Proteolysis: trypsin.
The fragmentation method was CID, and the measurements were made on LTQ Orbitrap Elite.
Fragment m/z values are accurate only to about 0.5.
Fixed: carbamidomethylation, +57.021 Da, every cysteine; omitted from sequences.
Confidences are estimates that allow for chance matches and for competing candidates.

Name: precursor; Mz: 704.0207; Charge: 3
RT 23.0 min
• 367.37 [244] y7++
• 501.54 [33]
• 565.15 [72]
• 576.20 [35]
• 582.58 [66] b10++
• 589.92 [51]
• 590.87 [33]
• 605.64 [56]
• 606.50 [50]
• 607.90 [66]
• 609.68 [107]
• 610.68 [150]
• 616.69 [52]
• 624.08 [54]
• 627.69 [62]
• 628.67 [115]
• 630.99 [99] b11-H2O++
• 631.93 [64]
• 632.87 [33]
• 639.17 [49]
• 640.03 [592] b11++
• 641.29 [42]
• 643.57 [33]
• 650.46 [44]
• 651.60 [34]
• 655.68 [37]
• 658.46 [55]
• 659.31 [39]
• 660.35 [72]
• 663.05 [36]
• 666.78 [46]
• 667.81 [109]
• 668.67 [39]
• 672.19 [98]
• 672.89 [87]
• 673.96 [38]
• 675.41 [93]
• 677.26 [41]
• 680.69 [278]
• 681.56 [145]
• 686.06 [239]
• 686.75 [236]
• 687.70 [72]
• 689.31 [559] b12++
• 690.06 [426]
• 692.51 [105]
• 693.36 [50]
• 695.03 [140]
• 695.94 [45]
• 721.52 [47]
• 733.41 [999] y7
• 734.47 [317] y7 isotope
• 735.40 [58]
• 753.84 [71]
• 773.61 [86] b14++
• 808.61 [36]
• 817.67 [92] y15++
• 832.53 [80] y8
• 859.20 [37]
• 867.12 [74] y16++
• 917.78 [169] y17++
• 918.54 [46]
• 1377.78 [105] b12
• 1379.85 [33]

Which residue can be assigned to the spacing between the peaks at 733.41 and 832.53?
They sit 99.12 apart, and that matches valine (V) (residue mass 99.07).

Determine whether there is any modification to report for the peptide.
Yes. Present: oxidation on M17.

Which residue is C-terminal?
K, lysine.

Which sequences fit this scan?
1. YLTVQDSKNNDVPAGIM[Oxidation]TK (secure)